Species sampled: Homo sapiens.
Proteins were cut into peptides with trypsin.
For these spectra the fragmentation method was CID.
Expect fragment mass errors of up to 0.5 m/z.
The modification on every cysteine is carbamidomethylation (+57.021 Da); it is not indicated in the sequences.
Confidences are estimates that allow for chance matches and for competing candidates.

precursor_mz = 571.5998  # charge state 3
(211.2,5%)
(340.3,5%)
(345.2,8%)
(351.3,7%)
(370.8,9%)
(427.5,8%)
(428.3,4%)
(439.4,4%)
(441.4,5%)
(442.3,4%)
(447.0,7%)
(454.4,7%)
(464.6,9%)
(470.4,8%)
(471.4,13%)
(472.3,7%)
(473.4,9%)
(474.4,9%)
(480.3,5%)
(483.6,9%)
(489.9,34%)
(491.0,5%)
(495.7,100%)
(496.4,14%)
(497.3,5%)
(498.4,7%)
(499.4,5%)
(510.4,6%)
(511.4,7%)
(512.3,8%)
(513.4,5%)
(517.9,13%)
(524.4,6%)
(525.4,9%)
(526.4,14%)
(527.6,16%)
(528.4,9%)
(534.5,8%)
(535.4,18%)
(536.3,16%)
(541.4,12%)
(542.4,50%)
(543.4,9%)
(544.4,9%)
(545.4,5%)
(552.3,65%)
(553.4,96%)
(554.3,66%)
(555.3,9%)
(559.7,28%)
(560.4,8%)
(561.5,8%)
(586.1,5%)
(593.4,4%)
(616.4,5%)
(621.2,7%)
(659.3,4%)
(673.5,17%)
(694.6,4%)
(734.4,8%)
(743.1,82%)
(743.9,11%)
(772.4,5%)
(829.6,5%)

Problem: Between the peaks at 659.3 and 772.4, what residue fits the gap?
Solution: The match is leucine or isoleucine (L/I): gap 113.1, residue mass 113.1.

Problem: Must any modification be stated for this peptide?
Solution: Yes, it bears oxidation on M10 and oxidation on M14.

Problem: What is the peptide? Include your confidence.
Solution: EVPFADLSNM[+15.9949]EIGM[+15.9949]K
ID confidence: confident, 99%

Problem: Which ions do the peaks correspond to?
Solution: [(351.3, "y3 +GM[+15.9949]K"), (593.4, "y5 +EI"), (370.8, "y6^2+ +M[+15.9949]"), (427.5, "y7^2+ +N"), (471.4, "y8^2+ +S"), (527.6, "y9^2+ +L"), (743.1, "y13^2+"), (473.4, "b4"), (659.3, "b6 +AD"), (772.4, "b7 +L"), (211.2, "b2-H2O"), (526.4, "b5-H2O")]

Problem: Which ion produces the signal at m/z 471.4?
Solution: m/z 471.4 is assigned as y8^2+, that is, the last 8 residues (SNMEIGMK), charge 2+.

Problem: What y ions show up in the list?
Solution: y3, y5, y6, y7, y8, y9 and y13.

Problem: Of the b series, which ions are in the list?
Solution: b4, b6 and b7.